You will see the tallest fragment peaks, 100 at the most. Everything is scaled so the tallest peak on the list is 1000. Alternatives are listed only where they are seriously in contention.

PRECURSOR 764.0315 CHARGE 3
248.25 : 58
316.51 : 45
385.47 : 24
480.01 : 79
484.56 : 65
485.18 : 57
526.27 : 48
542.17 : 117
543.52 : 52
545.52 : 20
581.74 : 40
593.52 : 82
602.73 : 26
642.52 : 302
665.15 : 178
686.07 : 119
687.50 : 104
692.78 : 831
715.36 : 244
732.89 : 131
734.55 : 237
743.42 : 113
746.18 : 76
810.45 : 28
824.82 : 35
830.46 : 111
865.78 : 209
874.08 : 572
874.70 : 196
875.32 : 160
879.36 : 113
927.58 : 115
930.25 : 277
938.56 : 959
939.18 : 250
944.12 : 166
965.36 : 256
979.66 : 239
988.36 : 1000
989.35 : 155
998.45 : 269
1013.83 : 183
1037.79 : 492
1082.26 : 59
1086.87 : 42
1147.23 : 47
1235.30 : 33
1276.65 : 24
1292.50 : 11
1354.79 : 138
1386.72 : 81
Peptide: SEVVESTTESQDKENSHQKK (confidence 0.90)
Modifications: none | Chemical formula: C92H152N28O40 | Precursor error: +0.3 ppm | Matched intensity: 42% | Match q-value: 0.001 | Taxon: Homo sapiens | Neutral mass: 2289.073 Da | Order not fixed by the main ion series: S1-E2, T7-E9, S10-D12, K13-K20
Identified fragments: 988.36 = y17 2+, 938.56 = y16 2+, 874.08 = y15 2+, 1037.79 = y18 2+, 998.45 = y8, 715.36 = b19 3+ or b7-NH3, 665.15 = y11 2+, 830.46 = y14 2+, 526.27 = b5-H2O, 1292.50 = b12

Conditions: Sample origin: Homo sapiens. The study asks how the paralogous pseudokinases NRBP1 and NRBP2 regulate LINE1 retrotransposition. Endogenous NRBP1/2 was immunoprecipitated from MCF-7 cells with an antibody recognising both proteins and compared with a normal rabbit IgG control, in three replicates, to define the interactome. The sample: strain: MCF-7; material: cells; extract: immunoprecipitate, in-gel trypsin digest. Proteins were subjected to digestion with trypsin. Fragments were measured at unit resolution, so match them within 0.5 m/z.